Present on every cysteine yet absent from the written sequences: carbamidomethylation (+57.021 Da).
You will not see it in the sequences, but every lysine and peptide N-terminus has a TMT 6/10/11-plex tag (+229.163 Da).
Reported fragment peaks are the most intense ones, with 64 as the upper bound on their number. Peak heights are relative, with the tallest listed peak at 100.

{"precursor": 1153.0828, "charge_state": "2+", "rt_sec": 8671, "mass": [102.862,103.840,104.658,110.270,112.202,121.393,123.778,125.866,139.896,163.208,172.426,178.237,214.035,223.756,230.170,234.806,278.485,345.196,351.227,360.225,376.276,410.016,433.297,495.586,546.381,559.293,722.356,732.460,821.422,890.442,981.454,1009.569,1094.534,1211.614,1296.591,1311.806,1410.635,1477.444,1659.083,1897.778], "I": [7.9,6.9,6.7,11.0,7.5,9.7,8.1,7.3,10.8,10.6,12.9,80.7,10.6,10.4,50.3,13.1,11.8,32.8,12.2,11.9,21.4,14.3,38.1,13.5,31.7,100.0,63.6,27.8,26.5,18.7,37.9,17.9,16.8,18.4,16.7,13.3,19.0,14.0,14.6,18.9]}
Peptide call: DVDYVCISDNYWLGK
Chance of being right: 0.99
Formula: C99[13C]8H159N21[15N]2O31S | Monoisotopic mass: 2304.1502 Da | Precursor error: +0.4 ppm | Cleavages seen: 12 of 14 | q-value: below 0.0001 | Protein match: Cytosolic non-specific dipeptidase (CNDP2, A0ABI7X4T6) | Location: 187-201 | Species: Felis catus | Precursor neutral mass: 2304.151 Da | Residues the ladder does not order: V2-D3, S8-D9
Explained peaks: 230.17 = cleaved tag; 345.20 = b1; 376.28 = y1; 433.30 = y2; 546.38 = y3; 559.29 = b3; 722.36 = b4; 732.46 = y4; 821.42 = b5; 981.45 = b6; 1009.57 = y6; 1094.53 = b7; 1211.61 = y8; 1296.59 = b9; 1410.64 = b10

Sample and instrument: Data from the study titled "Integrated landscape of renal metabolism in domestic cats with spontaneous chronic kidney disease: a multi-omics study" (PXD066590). The sample under study is from Felis catus. Recorded for this sample: material: kidney medulla. Enzyme: trypsin. Acquisition instrument: Orbitrap Fusion Lumos.